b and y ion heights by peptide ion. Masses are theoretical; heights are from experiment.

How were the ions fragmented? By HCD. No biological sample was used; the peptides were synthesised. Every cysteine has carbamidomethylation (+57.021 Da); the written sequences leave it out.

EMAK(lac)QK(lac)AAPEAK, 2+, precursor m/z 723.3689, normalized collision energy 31
<pre>
m/z:147.1128; intensity:12; assignment:y_1
m/z:218.1499; intensity:41; assignment:y_2
m/z:261.0904; intensity:17; assignment:b_2
m/z:332.1275; intensity:7; assignment:b_3
m/z:347.1925; intensity:6; assignment:y_3
m/z:393.7214; intensity:1; assignment:y_7 2+
m/z:444.2453; intensity:100; assignment:y_4
m/z:457.7507; intensity:3; assignment:y_8 2+
m/z:515.2824; intensity:41; assignment:y_5
m/z:532.2435; intensity:7; assignment:b_4
m/z:550.2762; intensity:1; assignment:b_9 2+
m/z:557.8088; intensity:10; assignment:y_9 2+
m/z:586.3195; intensity:42; assignment:y_6
m/z:593.3273; intensity:5; assignment:y_10 2+
m/z:650.3161; intensity:1; assignment:b_11 2+
m/z:658.8476; intensity:1; assignment:y_11 2+
m/z:660.3021; intensity:4; assignment:b_5
m/z:786.4356; intensity:39; assignment:y_7
m/z:860.4182; intensity:2; assignment:b_6
m/z:914.4942; intensity:33; assignment:y_8
m/z:931.4553; intensity:2; assignment:b_7
m/z:1002.4924; intensity:3; assignment:b_8
m/z:1114.6102; intensity:12; assignment:y_9
m/z:1185.6473; intensity:12; assignment:y_10
m/z:1228.5878; intensity:1; assignment:b_10
m/z:1316.6879; intensity:1; assignment:y_11
</pre>

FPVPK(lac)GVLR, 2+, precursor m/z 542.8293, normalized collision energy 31
<pre>
m/z:175.1190; intensity:14; assignment:y_1
m/z:245.1284; intensity:44; assignment:b_2
m/z:321.1865; intensity:1; assignment:b_5 2+
m/z:322.7081; intensity:1; assignment:y_5 2+
m/z:344.1969; intensity:11; assignment:b_3
m/z:371.2345; intensity:47; assignment:y_6 2+
m/z:387.2714; intensity:1; assignment:y_3
m/z:420.7687; intensity:7; assignment:y_7 2+
m/z:441.2496; intensity:1; assignment:b_4
m/z:444.2929; intensity:4; assignment:y_4
m/z:469.2951; intensity:9; assignment:y_8 2+
m/z:641.3657; intensity:1; assignment:b_5
m/z:644.4090; intensity:2; assignment:y_5
m/z:741.4617; intensity:100; assignment:y_6
m/z:840.5302; intensity:17; assignment:y_7
m/z:910.5397; intensity:1; assignment:b_8
m/z:937.5829; intensity:7; assignment:y_8
</pre>

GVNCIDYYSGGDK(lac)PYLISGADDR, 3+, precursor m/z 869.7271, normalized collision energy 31
<pre>
m/z:136.0737; intensity:25; assignment:Y immonium
m/z:157.0972; intensity:15; assignment:b_2
m/z:175.1190; intensity:34; assignment:y_1
m/z:271.1401; intensity:9; assignment:b_3
m/z:290.1459; intensity:49; assignment:y_2
m/z:367.1774; intensity:1; assignment:y_7 2+
m/z:405.1729; intensity:8; assignment:y_3
m/z:423.7194; intensity:1; assignment:y_8 2+
m/z:476.2100; intensity:6; assignment:y_4
m/z:505.2511; intensity:2; assignment:y_9 2+
m/z:533.2314; intensity:41; assignment:y_5
m/z:544.2548; intensity:1; assignment:b_5
m/z:553.7775; intensity:17; assignment:y_10 2+
m/z:620.2634; intensity:100; assignment:y_6
m/z:653.8355; intensity:7; assignment:y_11 2+
m/z:659.2817; intensity:6; assignment:b_6
m/z:711.3490; intensity:1; assignment:y_12 2+
m/z:733.3475; intensity:87; assignment:y_7
m/z:739.8597; intensity:1; assignment:y_13 2+
m/z:846.4316; intensity:49; assignment:y_8
m/z:893.4182; intensity:1; assignment:y_16 2+
m/z:985.4084; intensity:1; assignment:b_8
m/z:1009.4949; intensity:20; assignment:y_9
m/z:1072.4404; intensity:1; assignment:b_9
m/z:1106.5476; intensity:84; assignment:y_10
m/z:1129.4619; intensity:6; assignment:b_10
m/z:1306.6637; intensity:4; assignment:y_11
m/z:1535.7336; intensity:1; assignment:y_14
m/z:1622.7656; intensity:1; assignment:y_15
m/z:1785.8290; intensity:1; assignment:y_16
</pre>

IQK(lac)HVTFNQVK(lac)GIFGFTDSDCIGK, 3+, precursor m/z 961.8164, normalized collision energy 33
<pre>
m/z:147.1128; intensity:16; assignment:y_1
m/z:204.1343; intensity:48; assignment:y_2
m/z:242.1499; intensity:20; assignment:b_2
m/z:296.6416; intensity:8; assignment:y_5 2+
m/z:317.2183; intensity:22; assignment:y_3
m/z:442.2660; intensity:29; assignment:b_3
m/z:520.7798; intensity:33; assignment:b_8 2+
m/z:579.3250; intensity:47; assignment:b_4
m/z:584.8091; intensity:99; assignment:b_9 2+
m/z:634.3433; intensity:20; assignment:b_10 2+
m/z:678.3933; intensity:74; assignment:b_5
m/z:708.8268; intensity:19; assignment:y_13 2+
m/z:734.4014; intensity:8; assignment:b_11 2+
m/z:762.9121; intensity:19; assignment:b_12 2+
m/z:779.4410; intensity:43; assignment:b_6
m/z:926.5094; intensity:32; assignment:b_7
m/z:1040.5524; intensity:47; assignment:b_8
m/z:1099.4724; intensity:52; assignment:y_10
m/z:1168.6110; intensity:91; assignment:b_9
m/z:1267.6793; intensity:100; assignment:b_10
m/z:1416.6464; intensity:23; assignment:y_13
m/z:1467.7954; intensity:16; assignment:b_11
m/z:1524.8169; intensity:23; assignment:b_12
</pre>

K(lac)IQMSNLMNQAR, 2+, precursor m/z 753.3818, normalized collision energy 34
<pre>
m/z:175.1190; intensity:57; assignment:y_1
m/z:246.1561; intensity:6; assignment:y_2
m/z:314.2074; intensity:35; assignment:b_2
m/z:442.2660; intensity:24; assignment:b_3
m/z:467.2322; intensity:14; assignment:y_8 2+
m/z:488.2576; intensity:16; assignment:y_4
m/z:619.2980; intensity:24; assignment:y_5
m/z:666.3259; intensity:7; assignment:b_11 2+
m/z:732.3821; intensity:9; assignment:y_6
m/z:846.4250; intensity:17; assignment:y_7
m/z:933.4571; intensity:53; assignment:y_8
m/z:1064.4976; intensity:66; assignment:y_9
m/z:1192.5562; intensity:100; assignment:y_10
m/z:1305.6403; intensity:10; assignment:y_11
</pre>

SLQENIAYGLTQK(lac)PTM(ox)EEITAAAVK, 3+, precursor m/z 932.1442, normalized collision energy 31
<pre>
m/z:147.1128; intensity:5; assignment:y_1
m/z:201.1234; intensity:10; assignment:b_2
m/z:246.1812; intensity:1; assignment:y_2
m/z:317.2183; intensity:5; assignment:y_3
m/z:329.1819; intensity:11; assignment:b_3
m/z:388.2554; intensity:5; assignment:y_4
m/z:458.2245; intensity:2; assignment:b_4
m/z:459.2926; intensity:2; assignment:y_5
m/z:539.7761; intensity:3; assignment:y_10 2+
m/z:560.3402; intensity:7; assignment:y_6
m/z:572.2675; intensity:7; assignment:b_5
m/z:638.8263; intensity:7; assignment:y_12 2+
m/z:673.4243; intensity:4; assignment:y_7
m/z:685.3515; intensity:7; assignment:b_6
m/z:738.8843; intensity:7; assignment:y_13 2+
m/z:756.3887; intensity:3; assignment:b_7
m/z:919.4520; intensity:3; assignment:b_8
m/z:931.5095; intensity:6; assignment:y_9
m/z:932.4615; intensity:100; assignment:b_16 2+
m/z:1089.5575; intensity:4; assignment:b_10
m/z:1190.6052; intensity:3; assignment:b_11
m/z:1276.6454; intensity:14; assignment:y_12
m/z:1318.6637; intensity:1; assignment:b_12
m/z:1476.7615; intensity:1; assignment:y_13
m/z:1604.8199; intensity:2; assignment:y_14
m/z:1705.8677; intensity:1; assignment:y_15
</pre>

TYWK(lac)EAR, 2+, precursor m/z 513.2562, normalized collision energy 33
<pre>
m/z:175.1190; intensity:14; assignment:y_1
m/z:246.1561; intensity:12; assignment:y_2
m/z:265.1183; intensity:7; assignment:b_2
m/z:375.1987; intensity:14; assignment:y_3
m/z:381.2007; intensity:11; assignment:y_5 2+
m/z:451.1976; intensity:1; assignment:b_3
m/z:462.7323; intensity:1; assignment:y_6 2+
m/z:575.3148; intensity:39; assignment:y_4
m/z:761.3940; intensity:100; assignment:y_5
m/z:924.4574; intensity:7; assignment:y_6
</pre>

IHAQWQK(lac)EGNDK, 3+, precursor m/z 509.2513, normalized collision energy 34
<pre>
m/z:147.1128; intensity:41; assignment:y_1
m/z:251.1503; intensity:68; assignment:b_2
m/z:262.1397; intensity:23; assignment:y_2
m/z:318.6663; intensity:7; assignment:b_5 2+
m/z:322.1874; intensity:63; assignment:b_3
m/z:381.6851; intensity:11; assignment:y_6 2+
m/z:433.2041; intensity:100; assignment:y_4
m/z:450.2459; intensity:45; assignment:b_4
m/z:562.2467; intensity:77; assignment:y_5
m/z:636.3253; intensity:23; assignment:b_5
m/z:762.3628; intensity:78; assignment:y_6
m/z:764.3839; intensity:38; assignment:b_6
</pre>

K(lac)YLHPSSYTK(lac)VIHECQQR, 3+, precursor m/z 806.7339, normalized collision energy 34
<pre>
m/z:175.1190; intensity:100; assignment:y_1
m/z:303.1775; intensity:15; assignment:y_2
m/z:364.1867; intensity:70; assignment:b_2
m/z:431.2361; intensity:13; assignment:y_3
m/z:477.2708; intensity:68; assignment:b_3
m/z:591.2668; intensity:7; assignment:y_4
m/z:614.3297; intensity:64; assignment:b_4
m/z:685.8459; intensity:8; assignment:y_10 2+
m/z:849.9461; intensity:7; assignment:b_13 2+
m/z:885.4465; intensity:7; assignment:b_7
m/z:1048.5098; intensity:14; assignment:b_8
m/z:1149.5575; intensity:21; assignment:b_9
m/z:1349.6736; intensity:24; assignment:b_10
m/z:1448.7421; intensity:25; assignment:b_11
m/z:1561.8260; intensity:15; assignment:b_12
</pre>

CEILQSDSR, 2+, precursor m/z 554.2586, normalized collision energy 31
<pre>
m/z:175.1190; intensity:35; assignment:y_1
m/z:262.1510; intensity:48; assignment:y_2
m/z:290.0805; intensity:100; assignment:b_2
m/z:296.6379; intensity:1; assignment:y_5 2+
m/z:353.1799; intensity:2; assignment:y_6 2+
m/z:377.1779; intensity:4; assignment:y_3
m/z:403.1646; intensity:40; assignment:b_3
m/z:409.7220; intensity:2; assignment:y_7 2+
m/z:464.2100; intensity:21; assignment:y_4
m/z:474.2433; intensity:1; assignment:y_8 2+
m/z:516.2487; intensity:7; assignment:b_4
m/z:592.2686; intensity:48; assignment:y_5
m/z:705.3526; intensity:78; assignment:y_6
m/z:818.4366; intensity:51; assignment:y_7
m/z:947.4792; intensity:6; assignment:y_8
</pre>

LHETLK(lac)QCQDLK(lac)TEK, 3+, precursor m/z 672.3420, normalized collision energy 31
<pre>
m/z:147.1128; intensity:64; assignment:y_1
m/z:251.1503; intensity:67; assignment:b_2
m/z:276.1554; intensity:20; assignment:y_2
m/z:289.1632; intensity:3; assignment:y_4 2+
m/z:345.7053; intensity:1; assignment:y_5 2+
m/z:377.2031; intensity:79; assignment:y_3
m/z:380.1928; intensity:39; assignment:b_3
m/z:397.7240; intensity:40; assignment:b_6 2+
m/z:403.2187; intensity:1; assignment:y_6 2+
m/z:461.7533; intensity:22; assignment:b_7 2+
m/z:467.2480; intensity:3; assignment:y_7 2+
m/z:481.2405; intensity:49; assignment:b_4
m/z:577.3192; intensity:72; assignment:y_4
m/z:594.3246; intensity:93; assignment:b_5
m/z:663.3113; intensity:4; assignment:b_10 2+
m/z:690.4033; intensity:45; assignment:y_5
m/z:711.3506; intensity:1; assignment:y_10 2+
m/z:794.4407; intensity:83; assignment:b_6
m/z:805.4302; intensity:100; assignment:y_6
m/z:922.4993; intensity:38; assignment:b_7
m/z:933.4888; intensity:51; assignment:y_7
m/z:1082.5299; intensity:1; assignment:b_8
m/z:1221.5780; intensity:1; assignment:y_9
m/z:1438.6995; intensity:1; assignment:b_11
</pre>